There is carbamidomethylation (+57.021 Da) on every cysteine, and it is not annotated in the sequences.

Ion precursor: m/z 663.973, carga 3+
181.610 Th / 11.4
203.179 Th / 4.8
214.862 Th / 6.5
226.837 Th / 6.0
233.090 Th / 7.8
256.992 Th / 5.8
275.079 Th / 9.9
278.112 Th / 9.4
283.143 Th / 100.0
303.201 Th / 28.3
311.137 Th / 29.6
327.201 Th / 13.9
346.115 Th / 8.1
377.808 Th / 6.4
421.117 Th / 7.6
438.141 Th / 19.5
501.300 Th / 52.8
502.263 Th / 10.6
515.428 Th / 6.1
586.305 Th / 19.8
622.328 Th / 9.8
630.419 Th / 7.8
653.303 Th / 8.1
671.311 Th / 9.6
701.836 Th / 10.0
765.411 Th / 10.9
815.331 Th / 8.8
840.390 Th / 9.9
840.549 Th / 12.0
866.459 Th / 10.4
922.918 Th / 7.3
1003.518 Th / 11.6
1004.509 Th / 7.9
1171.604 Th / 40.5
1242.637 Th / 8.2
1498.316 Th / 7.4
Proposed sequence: FYYNCAPAHTTYPTK[+27.9949]K
Est. probability: 75%
Next best: FYYNCAPAHTTYPT[+27.9949]KK, probability 15%
The site of the modification is ambiguous.
Precursor neutral mass: 1988.897 Da
What each peak is for the first candidate:
y2: 303.201
y4: 501.300
y6: 765.411
y7: 866.459
y8: 1003.518
y8++: 502.263
y10: 1171.604
y10++: 586.305
y11: 1242.637
y12++: 701.836
y14++: 840.390
b2: 311.137
a2: 283.143
internal NC: 275.079
internal YN: 278.112
internal NCA: 346.115
internal YNC: 438.141
internal PAHTTY: 671.311

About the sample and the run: For digestion, trypsin was used. Acquired on Orbitrap Fusion Lumos with HCD.